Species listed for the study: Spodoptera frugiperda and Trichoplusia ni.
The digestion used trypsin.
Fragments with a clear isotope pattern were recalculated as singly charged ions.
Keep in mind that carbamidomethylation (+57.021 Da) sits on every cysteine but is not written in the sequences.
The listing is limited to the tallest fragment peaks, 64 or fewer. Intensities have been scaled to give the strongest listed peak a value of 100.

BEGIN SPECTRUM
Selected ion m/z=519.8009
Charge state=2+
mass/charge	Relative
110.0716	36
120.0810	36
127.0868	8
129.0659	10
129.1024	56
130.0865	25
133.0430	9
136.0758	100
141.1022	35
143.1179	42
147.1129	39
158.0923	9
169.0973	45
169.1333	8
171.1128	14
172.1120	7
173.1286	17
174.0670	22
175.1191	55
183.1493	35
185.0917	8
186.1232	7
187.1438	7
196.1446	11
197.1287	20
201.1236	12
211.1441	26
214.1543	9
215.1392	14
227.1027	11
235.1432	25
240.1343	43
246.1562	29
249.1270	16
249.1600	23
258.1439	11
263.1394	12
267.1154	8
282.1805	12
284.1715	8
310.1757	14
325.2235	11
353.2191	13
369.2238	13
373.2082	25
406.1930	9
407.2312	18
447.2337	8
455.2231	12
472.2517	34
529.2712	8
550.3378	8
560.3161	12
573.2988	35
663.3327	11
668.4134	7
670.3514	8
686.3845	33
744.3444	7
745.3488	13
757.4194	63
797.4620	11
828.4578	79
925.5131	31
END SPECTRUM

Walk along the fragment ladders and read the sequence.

Since the precursor at m/z 519.8009 has charge 2+, its neutral mass is 1037.587 Da.

y series, C-terminal residue first, counted from water plus a proton (19.018):
y1 175.1191: +156.1013 = R
y2 246.1562: +71.0371 = A
y4 472.2517: +226.0955 = a gap that could be E + P
y5 573.2988: +101.0471 = T
y6 686.3845: +113.0857 = L/I
y7 757.4194: +71.0349 = A
y8 828.4578: +71.0384 = A
y9 925.5131: +97.0553 = P
Delta (MH+ - last y): 113.08 = L/I

b series read N-terminus first; origin at a proton (1.007):
b2 211.1441: +210.1368 = a gap that could be L/I + P
b3 282.1805: +71.0364 = A
b4 353.2191: +71.0386 = A

From these steps alone: LPAALT[gap 226.0955]AR. Leu and Ile weigh the same, so both are written L.

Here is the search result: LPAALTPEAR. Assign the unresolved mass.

- PE: calculated 226.095, observed 226.0955
Whole peptide: calculated 1037.587 Da, measured 1037.587.

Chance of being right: 0.99
Matched peaks: 158.0923 is y1-NH3, 175.1191 is y1, 183.1493 is a2, 211.1441 is b2, 240.1343 is PAA internal, 246.1562 is y2, 282.1805 is b3, 325.2235 is a4, 353.2191 is b4, 455.2231 is y4-NH3, 472.2517 is y4, 573.2988 is y5, 686.3845 is y6, 757.4194 is y7, 828.4578 is y8, 925.5131 is y9